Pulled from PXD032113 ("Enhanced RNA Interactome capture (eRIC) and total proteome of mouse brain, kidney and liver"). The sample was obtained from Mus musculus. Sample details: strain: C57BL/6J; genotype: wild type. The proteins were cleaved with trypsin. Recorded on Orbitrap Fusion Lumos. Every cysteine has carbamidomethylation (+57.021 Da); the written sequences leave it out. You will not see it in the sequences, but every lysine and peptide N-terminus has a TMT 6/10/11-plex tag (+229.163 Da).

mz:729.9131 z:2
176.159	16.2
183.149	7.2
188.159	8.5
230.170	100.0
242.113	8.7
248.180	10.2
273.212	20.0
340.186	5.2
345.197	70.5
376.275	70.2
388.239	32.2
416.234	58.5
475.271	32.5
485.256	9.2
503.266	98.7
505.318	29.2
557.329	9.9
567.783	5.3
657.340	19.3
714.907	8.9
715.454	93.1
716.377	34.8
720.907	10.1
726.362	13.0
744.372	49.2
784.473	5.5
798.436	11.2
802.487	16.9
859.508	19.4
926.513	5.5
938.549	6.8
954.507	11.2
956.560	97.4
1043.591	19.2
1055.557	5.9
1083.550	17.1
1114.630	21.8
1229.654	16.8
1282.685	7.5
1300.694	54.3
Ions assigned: 230.170 -> whole tag | 242.113 -> internal-SPG | 340.186 -> internal-PLE | 345.197 -> b1 | 376.275 -> y1 | 388.239 -> a2 | 416.234 -> b2 | 475.271 -> a3 | 485.256 -> b3-H2O | 503.266 -> b3 | 505.318 -> y2 | 657.340 -> b5 | 715.454 -> y4 | 716.377 -> a6 | 720.907 -> prec-H2O++ | 726.362 -> b6-H2O | 744.372 -> b6 | 784.473 -> y5-H2O | 802.487 -> y5 | 859.508 -> y6 | 926.513 -> a8 | 938.549 -> y7-H2O | 954.507 -> b8 | 956.560 -> y7 | 1043.591 -> y8 | 1055.557 -> a9 | 1083.550 -> b9 | 1114.630 -> y9
Proposed peptide: DASPGSPLEK
Probability correct: 99%
Chemical formula: C58[13C]8H109N13[15N]2O21; Monoisotopic mass: 1457.8132 Da; Matched intensity: 85%; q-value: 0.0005; Measured neutral mass: 1457.812 Da